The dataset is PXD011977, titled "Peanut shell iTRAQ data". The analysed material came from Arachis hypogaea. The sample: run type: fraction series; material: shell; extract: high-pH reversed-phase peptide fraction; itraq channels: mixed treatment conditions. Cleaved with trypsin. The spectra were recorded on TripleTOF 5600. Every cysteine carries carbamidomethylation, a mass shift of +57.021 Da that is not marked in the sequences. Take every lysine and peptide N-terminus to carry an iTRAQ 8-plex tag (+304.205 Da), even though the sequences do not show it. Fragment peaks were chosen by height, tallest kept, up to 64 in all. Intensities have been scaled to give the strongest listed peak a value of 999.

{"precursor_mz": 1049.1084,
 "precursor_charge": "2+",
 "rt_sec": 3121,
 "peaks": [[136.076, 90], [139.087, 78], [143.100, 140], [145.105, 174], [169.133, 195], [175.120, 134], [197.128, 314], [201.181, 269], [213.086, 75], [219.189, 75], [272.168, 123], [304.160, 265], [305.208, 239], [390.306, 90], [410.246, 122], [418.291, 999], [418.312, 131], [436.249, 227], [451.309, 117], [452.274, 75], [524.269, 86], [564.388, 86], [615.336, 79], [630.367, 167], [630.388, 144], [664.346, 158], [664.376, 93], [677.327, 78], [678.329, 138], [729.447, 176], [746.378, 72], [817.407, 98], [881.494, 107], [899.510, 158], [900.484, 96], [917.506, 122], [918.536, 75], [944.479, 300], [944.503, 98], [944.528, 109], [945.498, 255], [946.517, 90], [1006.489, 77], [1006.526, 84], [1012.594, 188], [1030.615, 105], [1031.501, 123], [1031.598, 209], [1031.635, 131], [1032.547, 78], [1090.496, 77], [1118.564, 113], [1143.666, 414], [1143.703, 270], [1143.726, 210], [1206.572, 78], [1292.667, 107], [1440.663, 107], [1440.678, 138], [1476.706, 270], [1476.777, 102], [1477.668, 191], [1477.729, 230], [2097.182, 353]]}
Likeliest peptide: MLDLNDTLIAELK
Estimated confidence: 60%
Next best: LVKLLEDIMDGSR (prob. 10%)
Observed mass: 2096.202 Da
Matched peaks for the leading candidate: b1 at 436.249; y1 at 451.309; b3 at 664.376; b6 at 1006.526
Probably co-isolated: LPDVTSLIPVVNNPSSSSSPGLSFGNPR [z=3] - y1 at 175.120; b4 at 729.447; b7 at 1030.615; y11 at 1118.564; y15 at 1476.706